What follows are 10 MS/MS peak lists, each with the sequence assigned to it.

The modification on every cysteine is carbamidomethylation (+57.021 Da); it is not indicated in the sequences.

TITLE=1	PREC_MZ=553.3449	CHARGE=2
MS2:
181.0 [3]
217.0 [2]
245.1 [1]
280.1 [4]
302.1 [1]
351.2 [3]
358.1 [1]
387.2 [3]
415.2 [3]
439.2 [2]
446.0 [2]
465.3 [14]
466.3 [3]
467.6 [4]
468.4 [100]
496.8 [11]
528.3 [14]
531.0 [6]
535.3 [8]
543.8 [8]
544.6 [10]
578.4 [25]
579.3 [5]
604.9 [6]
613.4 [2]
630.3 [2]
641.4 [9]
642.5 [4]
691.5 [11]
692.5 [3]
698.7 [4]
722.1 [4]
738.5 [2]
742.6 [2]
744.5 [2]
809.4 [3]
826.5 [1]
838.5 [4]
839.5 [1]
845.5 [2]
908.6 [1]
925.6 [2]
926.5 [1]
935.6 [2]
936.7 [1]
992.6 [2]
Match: LGPFLLNAVR[Label:13C(6)]
Confidence in the match: secure, 99%
Marked peaks:
mz,ion
181.0,y1
280.1,y2
351.2,y3
387.2,a4
415.2,b4
465.3,y4
466.3,y4 13C
468.4,y8++
496.8,y9++
528.3,b5
544.6,prec-H2O++
578.4,y5
579.3,y5 13C
613.4,a6
641.4,b6
642.5,b6 13C
691.5,y6
692.5,y6 13C
809.4,b8-NH3
826.5,b8
838.5,y7
839.5,y7 13C
925.6,b9
926.5,b9 13C
935.6,y8
936.7,y8 13C
992.6,y9

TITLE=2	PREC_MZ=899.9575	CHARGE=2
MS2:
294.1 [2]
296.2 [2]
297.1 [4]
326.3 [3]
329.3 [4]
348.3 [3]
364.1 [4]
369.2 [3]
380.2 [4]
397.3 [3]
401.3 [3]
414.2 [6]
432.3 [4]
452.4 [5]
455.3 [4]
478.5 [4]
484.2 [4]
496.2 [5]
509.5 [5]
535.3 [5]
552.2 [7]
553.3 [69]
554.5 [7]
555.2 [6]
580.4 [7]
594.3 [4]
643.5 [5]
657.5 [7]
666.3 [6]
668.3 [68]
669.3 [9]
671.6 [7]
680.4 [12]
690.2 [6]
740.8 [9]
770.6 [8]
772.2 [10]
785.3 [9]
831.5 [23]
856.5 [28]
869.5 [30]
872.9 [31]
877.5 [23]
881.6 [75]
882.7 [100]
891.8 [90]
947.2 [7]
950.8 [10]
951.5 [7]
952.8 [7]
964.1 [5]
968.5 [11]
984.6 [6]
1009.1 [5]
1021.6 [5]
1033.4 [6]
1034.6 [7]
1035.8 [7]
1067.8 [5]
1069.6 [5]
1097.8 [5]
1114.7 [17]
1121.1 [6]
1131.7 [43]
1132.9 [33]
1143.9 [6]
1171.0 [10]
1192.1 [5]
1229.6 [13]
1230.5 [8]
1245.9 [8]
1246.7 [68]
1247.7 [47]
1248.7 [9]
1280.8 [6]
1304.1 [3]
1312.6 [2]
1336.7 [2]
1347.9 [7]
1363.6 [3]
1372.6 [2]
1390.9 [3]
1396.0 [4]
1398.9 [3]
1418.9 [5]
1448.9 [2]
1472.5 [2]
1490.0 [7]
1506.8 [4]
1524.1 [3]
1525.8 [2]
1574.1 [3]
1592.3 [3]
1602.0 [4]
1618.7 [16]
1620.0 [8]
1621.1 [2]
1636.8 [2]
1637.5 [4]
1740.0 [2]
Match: R[Label:13C(6)]LQGQLEQGDDTAAER[Label:13C(6)]
Confidence in the match: secure, 99%
Marked peaks:
mz,ion
364.1,y3-NH3
452.4,y4
535.3,y5-H2O
553.3,y5
554.5,y5 13C
668.3,y6
669.3,y6 13C
831.5,b7
891.8,prec-NH3++
968.5,y9
1114.7,b10-NH3
1131.7,b10
1229.6,b11-NH3
1230.5,b11-NH3 13C
1246.7,b11
1247.7,b11 13C
1506.8,y14-NH3
1618.7,b15
1636.8,y15

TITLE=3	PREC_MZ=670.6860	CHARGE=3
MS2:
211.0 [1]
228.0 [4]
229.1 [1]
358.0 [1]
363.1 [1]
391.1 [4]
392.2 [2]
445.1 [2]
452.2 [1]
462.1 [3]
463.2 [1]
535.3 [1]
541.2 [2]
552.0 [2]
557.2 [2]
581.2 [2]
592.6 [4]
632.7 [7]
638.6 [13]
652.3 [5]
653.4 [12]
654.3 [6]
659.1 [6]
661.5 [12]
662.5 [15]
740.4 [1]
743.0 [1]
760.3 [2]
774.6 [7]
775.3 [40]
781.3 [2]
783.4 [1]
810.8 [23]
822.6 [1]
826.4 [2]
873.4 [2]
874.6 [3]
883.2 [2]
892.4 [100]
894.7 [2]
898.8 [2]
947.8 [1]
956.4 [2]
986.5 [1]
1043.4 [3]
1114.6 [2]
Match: VQYAPER[Label:13C(6)]PGPQPTAETTR[Label:13C(6)]
Confidence in the match: probable, 90%
Marked peaks:
mz,ion
228.0,b2
391.1,b3
462.1,b4
463.2,b4 13C
581.2,y11++
661.5,y12++
775.3,y14++
810.8,y15++
892.4,y16++

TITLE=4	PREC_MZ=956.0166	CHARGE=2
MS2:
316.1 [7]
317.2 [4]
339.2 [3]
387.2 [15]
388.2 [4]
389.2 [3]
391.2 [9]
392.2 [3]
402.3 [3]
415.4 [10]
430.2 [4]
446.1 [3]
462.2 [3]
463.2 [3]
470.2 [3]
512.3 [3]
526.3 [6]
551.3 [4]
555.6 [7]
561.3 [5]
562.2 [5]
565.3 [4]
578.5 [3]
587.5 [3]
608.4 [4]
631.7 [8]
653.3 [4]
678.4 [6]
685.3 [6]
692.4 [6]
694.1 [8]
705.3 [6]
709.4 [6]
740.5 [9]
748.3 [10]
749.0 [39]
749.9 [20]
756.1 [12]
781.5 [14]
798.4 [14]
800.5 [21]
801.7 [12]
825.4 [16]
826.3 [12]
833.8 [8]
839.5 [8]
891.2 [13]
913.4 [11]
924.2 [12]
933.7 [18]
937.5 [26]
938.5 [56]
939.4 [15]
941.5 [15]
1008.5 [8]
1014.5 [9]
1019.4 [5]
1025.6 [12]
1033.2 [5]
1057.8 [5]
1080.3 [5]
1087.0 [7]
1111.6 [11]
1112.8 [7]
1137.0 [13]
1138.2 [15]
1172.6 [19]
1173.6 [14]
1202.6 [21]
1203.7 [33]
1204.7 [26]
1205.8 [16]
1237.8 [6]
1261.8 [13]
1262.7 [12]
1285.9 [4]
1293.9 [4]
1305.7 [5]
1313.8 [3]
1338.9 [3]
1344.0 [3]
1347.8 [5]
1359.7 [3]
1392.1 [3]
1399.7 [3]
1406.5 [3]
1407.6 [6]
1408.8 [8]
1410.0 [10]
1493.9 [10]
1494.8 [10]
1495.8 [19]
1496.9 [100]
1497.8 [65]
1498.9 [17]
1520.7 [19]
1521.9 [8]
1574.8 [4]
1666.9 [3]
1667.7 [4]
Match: LMAVPNLFMLETVDSVK[Label:2H(4)]
Confidence in the match: secure, 99%
Marked peaks:
mz,ion
316.1,b3
387.2,a4
415.4,b4
512.3,b5
551.3,y5
608.4,b6-H2O
749.0,y13++
781.5,y7
1008.5,y9-NH3
1025.6,y9
1172.6,y10
1173.6,y10 13C
1285.9,y11
1399.7,y12
1496.9,y13
1497.8,y13 13C
1574.8,b14
1666.9,y15

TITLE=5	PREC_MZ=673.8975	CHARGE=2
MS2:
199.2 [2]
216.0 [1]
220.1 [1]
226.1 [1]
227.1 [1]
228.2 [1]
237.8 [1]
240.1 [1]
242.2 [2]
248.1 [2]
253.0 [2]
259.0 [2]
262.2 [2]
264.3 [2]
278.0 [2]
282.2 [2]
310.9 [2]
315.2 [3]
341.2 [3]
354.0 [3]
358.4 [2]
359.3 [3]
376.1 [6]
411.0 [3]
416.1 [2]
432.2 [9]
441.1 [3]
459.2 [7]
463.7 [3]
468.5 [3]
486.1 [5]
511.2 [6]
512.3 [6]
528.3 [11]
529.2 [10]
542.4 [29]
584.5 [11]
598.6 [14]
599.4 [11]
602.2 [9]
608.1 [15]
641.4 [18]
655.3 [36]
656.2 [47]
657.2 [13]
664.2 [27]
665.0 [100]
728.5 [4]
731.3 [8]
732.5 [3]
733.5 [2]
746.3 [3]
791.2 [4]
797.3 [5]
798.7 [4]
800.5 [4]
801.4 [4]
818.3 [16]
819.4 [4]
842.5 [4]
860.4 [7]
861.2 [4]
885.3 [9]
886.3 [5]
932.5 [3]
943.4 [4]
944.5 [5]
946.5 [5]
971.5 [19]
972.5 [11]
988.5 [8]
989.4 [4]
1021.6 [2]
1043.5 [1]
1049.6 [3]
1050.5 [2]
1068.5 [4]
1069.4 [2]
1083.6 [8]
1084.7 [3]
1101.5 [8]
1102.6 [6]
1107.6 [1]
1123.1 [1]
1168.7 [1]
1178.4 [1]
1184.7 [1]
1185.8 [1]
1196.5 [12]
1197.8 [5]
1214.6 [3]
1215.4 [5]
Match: K[Label:2H(4)]LIQESDQHLK[Label:2H(4)]
Confidence in the match: secure, 99%
Marked peaks:
mz,ion
264.3,y2
341.2,b3-H2O
359.3,b3
511.2,y4-H2O
542.4,b9++ or y9-H2O++
608.1,y10++
665.0,prec-H2O++
731.3,y6
732.5,y6 13C
800.5,b7-H2O
801.4,b7-NH3
818.3,b7
819.4,b7 13C
842.5,y7-H2O
860.4,y7
861.2,y7 13C
946.5,b8
971.5,y8-NH3
972.5,y8-NH3 13C
988.5,y8
989.4,y8 13C
1083.6,b9
1084.7,b9 13C
1101.5,y9
1102.6,y9 13C
1196.5,b10
1214.6,y10

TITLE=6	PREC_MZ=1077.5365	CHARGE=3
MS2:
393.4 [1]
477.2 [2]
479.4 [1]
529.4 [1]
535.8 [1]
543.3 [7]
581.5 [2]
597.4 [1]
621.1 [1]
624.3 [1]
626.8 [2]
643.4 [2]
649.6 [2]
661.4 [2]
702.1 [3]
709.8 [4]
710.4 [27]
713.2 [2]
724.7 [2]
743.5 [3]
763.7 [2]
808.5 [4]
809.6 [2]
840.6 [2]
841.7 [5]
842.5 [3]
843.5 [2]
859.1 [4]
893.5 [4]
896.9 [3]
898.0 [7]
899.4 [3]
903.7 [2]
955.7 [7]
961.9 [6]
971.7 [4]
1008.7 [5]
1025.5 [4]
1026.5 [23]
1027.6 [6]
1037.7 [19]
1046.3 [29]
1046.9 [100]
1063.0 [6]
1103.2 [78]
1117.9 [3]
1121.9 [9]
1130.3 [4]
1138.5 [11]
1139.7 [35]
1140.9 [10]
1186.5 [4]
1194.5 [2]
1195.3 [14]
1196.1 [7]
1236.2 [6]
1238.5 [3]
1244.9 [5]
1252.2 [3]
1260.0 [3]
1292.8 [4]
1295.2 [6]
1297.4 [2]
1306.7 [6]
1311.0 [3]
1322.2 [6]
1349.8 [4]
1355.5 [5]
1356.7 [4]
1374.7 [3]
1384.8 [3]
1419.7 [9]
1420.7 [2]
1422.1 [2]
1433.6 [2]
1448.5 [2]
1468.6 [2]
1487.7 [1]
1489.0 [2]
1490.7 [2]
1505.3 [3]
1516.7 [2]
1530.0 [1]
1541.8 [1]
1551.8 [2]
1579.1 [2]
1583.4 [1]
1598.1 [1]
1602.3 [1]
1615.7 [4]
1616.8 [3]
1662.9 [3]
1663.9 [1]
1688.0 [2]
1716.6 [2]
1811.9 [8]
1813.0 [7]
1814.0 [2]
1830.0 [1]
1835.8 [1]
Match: WIDTQVVLALPYDTPVPGYMNNTVNTM[Oxidation]R[Label:13C(6)]
Confidence in the match: probable, 85%
Marked peaks:
mz,ion
543.3,y4
710.4,y12++
859.1,y15++
1026.5,b9
1027.6,b9 13C
1037.7,y18-H2O++
1046.9,y18++
1103.2,y19++
1121.9,b20-H2O++
1138.5,y20++
1139.7,b10
1195.3,y21++
1295.2,b23++
1419.7,y12
1420.7,y12 13C
1811.9,b16
1813.0,b16 13C

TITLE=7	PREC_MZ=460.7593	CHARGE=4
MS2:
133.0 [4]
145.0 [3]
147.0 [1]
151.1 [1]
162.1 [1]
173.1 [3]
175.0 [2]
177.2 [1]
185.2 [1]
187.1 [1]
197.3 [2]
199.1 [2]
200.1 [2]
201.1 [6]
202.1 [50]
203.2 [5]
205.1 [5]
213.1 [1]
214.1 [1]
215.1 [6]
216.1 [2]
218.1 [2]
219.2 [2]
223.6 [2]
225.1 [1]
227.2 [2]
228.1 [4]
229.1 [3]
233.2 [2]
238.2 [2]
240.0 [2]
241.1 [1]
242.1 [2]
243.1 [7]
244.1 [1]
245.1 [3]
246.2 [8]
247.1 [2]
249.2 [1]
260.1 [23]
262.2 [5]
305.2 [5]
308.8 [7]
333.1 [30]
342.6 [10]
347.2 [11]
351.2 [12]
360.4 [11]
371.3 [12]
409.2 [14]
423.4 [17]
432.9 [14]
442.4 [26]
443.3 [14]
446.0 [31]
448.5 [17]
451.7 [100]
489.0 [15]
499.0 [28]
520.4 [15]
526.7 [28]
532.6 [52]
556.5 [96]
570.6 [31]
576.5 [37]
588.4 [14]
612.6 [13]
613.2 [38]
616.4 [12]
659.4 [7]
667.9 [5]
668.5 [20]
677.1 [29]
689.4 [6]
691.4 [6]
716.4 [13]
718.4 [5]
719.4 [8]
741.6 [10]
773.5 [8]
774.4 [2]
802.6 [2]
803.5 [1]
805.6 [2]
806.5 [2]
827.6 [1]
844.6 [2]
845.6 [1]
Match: LK[Label:2H(4)]LEQIDGHIAEHNSK[Label:2H(4)]
Confidence in the match: secure, 99%
Marked peaks:
mz,ion
246.2,b2
308.8,b5++
333.1,y9+++
347.2,b9+++
371.3,y10+++
409.2,y11+++
442.4,b8-H2O++
451.7,b8++ or y12+++
499.0,y9++
532.6,y14+++
556.5,y10++
576.5,b10++ or y15+++
588.4,a5
613.2,y11++
616.4,b5
677.1,y12++
689.4,y6
741.6,y13++
844.6,b7
845.6,b7 13C

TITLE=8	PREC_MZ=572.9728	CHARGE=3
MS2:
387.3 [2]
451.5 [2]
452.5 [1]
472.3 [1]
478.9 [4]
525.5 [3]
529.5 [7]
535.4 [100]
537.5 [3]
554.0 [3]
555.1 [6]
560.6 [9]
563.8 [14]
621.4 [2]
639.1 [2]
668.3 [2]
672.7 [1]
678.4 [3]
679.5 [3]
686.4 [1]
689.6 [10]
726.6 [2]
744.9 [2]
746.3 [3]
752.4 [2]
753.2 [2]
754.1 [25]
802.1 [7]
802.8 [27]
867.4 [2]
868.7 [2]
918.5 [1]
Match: LPETNLFETEETR[Label:13C(6)]K[Label:2H(4)]
Confidence in the match: secure, 99%
Marked peaks:
mz,ion
535.4,y13+++
555.1,b5
639.1,y10++
689.6,y11++
744.9,y12-H2O++
754.1,y12++
802.8,y13++

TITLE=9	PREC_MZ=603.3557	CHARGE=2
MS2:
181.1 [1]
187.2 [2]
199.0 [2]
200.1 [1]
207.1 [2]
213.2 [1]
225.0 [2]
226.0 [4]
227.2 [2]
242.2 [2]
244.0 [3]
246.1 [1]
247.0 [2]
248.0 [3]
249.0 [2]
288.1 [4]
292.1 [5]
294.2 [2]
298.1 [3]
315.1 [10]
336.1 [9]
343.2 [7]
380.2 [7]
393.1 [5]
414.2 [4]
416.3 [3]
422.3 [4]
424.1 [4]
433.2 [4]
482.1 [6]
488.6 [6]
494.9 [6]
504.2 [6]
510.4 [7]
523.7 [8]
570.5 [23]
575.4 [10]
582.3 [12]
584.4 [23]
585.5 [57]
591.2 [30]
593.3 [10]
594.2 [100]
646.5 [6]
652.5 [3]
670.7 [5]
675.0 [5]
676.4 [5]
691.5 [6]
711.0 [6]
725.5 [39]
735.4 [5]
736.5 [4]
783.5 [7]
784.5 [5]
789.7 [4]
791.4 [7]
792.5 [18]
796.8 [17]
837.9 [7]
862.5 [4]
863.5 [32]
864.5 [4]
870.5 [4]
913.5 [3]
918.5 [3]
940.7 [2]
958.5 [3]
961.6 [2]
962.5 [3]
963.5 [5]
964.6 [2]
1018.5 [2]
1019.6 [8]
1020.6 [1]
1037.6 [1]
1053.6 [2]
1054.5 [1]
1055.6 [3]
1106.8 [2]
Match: VSGVATDIQALK[Label:2H(4)]
Confidence in the match: secure, 99%
Marked peaks:
mz,ion
187.2,b2
226.0,b3-H2O
244.0,b3
315.1,a4
343.2,b4
414.2,b5
594.2,prec-H2O++
691.5,y6
725.5,b8-H2O
792.5,y7
863.5,y8
864.5,y8 13C
962.5,y9
1019.6,y10
1020.6,y10 13C
1055.6,b11

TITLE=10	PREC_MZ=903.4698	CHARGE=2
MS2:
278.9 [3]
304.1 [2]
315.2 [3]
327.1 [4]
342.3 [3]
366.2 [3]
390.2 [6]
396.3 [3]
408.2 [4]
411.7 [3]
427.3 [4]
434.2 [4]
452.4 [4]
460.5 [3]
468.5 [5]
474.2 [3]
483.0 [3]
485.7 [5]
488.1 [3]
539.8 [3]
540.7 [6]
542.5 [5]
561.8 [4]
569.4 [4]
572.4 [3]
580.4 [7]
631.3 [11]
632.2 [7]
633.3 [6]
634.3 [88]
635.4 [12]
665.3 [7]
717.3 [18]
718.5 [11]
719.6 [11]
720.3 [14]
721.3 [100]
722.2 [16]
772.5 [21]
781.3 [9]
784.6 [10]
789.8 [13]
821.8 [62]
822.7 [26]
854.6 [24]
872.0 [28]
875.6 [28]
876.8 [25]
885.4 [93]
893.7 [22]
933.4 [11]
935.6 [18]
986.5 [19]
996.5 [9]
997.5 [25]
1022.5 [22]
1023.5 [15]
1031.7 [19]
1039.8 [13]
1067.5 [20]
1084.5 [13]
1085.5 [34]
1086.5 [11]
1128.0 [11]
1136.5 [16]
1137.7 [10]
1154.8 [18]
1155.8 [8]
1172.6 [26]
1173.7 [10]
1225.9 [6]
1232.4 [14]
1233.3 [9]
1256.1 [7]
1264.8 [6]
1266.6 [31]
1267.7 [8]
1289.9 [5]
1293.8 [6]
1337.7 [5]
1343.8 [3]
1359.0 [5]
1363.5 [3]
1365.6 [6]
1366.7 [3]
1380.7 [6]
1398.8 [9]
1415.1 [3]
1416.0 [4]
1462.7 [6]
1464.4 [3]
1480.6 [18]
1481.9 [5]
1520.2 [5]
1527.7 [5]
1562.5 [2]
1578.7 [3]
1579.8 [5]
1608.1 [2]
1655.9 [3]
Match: LLVDVDESTLSPEEQK[Label:2H(4)]
Confidence in the match: secure, 99%
Marked peaks:
mz,ion
390.2,y3-H2O
408.2,y3
634.3,y5
635.4,y5 13C
721.3,y6
722.2,y6 13C
781.3,y14-H2O++
935.6,y8
1022.5,y9
1023.5,y9 13C
1067.5,b10-H2O
1085.5,b10
1086.5,b10 13C
1172.6,b11
1173.7,b11 13C
1266.6,y11
1267.7,y11 13C
1365.6,y12
1366.7,y12 13C
1380.7,b13-H2O
1462.7,y13-H2O
1480.6,y13
1527.7,b14
1579.8,y14

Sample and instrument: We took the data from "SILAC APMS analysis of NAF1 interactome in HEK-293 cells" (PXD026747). The sample originates from Homo sapiens. The protein sample was treated with trypsin for digestion. Instrument = LTQ Orbitrap Elite. The fragment scans are low resolution (about ±0.5 m/z).